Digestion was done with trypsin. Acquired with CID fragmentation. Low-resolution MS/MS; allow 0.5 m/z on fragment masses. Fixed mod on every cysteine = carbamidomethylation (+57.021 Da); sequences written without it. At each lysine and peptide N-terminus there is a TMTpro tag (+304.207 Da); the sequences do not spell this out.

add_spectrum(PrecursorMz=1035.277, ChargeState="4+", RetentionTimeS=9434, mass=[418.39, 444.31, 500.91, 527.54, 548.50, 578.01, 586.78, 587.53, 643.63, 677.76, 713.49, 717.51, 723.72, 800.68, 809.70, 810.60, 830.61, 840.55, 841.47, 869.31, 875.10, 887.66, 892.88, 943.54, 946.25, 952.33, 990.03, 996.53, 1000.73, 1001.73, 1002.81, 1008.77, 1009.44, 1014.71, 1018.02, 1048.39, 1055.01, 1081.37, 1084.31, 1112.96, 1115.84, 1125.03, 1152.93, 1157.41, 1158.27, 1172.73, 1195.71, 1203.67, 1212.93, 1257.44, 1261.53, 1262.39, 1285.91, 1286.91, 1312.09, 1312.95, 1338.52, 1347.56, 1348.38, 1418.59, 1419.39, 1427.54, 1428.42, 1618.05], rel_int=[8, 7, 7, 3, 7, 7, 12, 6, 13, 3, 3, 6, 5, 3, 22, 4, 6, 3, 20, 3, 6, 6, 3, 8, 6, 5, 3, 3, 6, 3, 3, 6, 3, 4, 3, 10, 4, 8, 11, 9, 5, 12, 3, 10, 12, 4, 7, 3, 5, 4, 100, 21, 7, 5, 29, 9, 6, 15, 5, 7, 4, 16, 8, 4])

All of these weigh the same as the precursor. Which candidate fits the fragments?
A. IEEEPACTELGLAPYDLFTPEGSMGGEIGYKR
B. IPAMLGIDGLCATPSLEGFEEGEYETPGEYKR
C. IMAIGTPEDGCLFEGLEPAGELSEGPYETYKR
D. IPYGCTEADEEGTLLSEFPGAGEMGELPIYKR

B fits best.

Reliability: secure, 99%
Fragment annotation: {"y6 2+": 527.54, "y15 2+": 1048.39, "y16 2+": 1112.96, "y18 2+": 1212.93, "y19 2+": 1261.53, "y19 3+": 841.47, "y20 2+": 1312.09, "y21 2+": 1347.56, "y22 2+": 1427.54, "b1": 418.39, "b4": 717.51, "b5": 830.61, "b6": 887.66, "b7": 1000.73, "b9": 1172.73, "b10": 1285.91, "b10 2+": 643.63, "b13": 1618.05, "b13 2+": 809.70, "b19 2+": 1125.03, "b3 or b9 2+": 586.78, "b7 M+1": 1001.73, "b10 M+1": 1286.91}